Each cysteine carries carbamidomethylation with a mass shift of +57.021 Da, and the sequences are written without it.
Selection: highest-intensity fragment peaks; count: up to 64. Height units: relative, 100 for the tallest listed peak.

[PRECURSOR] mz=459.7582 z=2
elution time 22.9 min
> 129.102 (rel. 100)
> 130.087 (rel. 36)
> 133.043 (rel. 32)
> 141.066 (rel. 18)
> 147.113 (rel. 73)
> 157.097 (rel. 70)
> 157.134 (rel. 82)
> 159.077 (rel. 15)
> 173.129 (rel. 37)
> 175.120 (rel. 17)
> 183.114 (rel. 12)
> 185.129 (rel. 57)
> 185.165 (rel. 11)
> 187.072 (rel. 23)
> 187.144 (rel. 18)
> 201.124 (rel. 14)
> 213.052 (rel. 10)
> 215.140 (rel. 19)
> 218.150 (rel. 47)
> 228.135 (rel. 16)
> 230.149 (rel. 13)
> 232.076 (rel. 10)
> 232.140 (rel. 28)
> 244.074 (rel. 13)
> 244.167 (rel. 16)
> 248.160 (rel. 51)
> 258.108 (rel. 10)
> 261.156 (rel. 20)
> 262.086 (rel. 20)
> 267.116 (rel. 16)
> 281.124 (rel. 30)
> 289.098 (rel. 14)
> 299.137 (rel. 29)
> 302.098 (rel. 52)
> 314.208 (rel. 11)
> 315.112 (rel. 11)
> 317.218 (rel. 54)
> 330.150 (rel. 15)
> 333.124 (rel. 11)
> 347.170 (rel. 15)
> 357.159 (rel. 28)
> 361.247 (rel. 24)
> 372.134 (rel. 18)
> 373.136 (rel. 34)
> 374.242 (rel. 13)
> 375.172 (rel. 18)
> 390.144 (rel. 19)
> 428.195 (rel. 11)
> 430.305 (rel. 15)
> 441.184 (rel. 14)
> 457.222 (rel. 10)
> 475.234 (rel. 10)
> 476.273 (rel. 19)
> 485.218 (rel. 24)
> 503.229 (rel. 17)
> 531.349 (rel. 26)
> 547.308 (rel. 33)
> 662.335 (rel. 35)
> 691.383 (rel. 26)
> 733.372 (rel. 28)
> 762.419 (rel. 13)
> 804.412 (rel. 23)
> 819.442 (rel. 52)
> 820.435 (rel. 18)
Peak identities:
y1	147.113
y2	218.150
y3	317.218
y4	430.305
y5	531.349
y6	691.383
y7	762.419
y8	819.442
b2	157.097
b3	228.135
y1-NH3	130.087
y2-NH3	201.124
a2	129.102
internal GAC	289.098
internal TIV	314.208
internal ACT-H2O	315.112
internal ACT	333.124
internal CTI-H2O	357.159
internal CTI	375.172
internal GACT	390.144
Imm-C(cam)	133.043
Ranking:
1. VGACTIVAK (0.99)
Intensity explained: 41%
Bond coverage: 8 of 8
Source protein: Aminotransferase (aspC, B4EVB7)
Position in protein: 255-263
Neutral mass: 917.502 Da

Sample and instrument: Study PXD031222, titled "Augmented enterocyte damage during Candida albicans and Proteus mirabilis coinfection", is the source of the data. The study's record names Candida albicans and Proteus mirabilis HI4320. Conditions of this sample: strain: HI4320; medium: KBM cell culture medium; treatment: none (unconditioned medium); time: 5 h. The protease used was trypsin. Measurements were performed with Q Exactive HF as the instrument.